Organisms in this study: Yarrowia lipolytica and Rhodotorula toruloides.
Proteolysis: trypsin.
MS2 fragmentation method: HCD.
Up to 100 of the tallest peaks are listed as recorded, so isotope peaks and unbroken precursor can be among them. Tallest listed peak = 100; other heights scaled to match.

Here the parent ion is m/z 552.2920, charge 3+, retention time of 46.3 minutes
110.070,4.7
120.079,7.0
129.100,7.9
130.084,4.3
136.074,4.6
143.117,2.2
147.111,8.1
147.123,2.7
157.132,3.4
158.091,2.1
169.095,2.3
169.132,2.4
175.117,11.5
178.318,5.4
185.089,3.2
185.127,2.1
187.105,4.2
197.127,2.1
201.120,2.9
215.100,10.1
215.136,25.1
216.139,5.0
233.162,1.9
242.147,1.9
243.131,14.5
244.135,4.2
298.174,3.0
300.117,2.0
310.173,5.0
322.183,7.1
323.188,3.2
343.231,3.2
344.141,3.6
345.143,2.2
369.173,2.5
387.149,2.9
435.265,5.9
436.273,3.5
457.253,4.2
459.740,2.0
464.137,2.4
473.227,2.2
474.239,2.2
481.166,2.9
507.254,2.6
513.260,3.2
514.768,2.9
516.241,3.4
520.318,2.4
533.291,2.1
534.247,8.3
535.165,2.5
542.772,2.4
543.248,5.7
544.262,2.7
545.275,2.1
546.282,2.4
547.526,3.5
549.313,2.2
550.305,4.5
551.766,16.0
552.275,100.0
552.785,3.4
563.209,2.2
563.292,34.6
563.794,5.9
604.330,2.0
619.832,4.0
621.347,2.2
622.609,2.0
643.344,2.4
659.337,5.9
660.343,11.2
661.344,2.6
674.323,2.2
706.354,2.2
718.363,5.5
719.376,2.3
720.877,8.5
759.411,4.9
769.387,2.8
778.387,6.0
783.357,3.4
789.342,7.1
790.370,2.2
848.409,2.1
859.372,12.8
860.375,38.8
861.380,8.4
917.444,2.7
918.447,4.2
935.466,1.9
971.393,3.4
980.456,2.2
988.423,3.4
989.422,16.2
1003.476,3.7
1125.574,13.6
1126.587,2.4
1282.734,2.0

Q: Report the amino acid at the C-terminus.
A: Lysine (K).

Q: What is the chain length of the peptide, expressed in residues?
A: Residue count: 15.

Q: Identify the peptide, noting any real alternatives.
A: VDTTIPDGDREIPVK
Match confidence: firm, 99%

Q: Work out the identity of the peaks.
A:
  147.111 y1+
  343.231 y3+
  457.253 y8++
  514.768 y9++
  1125.574 y10+
  563.292 y10++
  619.832 y11++
  720.877 y13++
  778.387 y14++
  215.100 b2+
  129.100 y1-H2O+
  130.084 y1-NH3+
  769.387 y14-H2O++
  187.105 a2+
  546.282 precursor-H2O+++
  563.794 y10++ 13C

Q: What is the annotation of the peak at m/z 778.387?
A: The peak at m/z 778.387 comes from y14++, that is, the last 14 residues (DTTIPDGDREIPVK), charge 2+.

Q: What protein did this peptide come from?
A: linoleate 8R-lipoxygenase (Rt10032_c10g4167, A0A511KIE4, Rhodotorula toruloides), residues 981 to 995 (shared; other genes: 1).

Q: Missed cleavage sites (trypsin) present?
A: Missed cleavage count: 1; located after R10.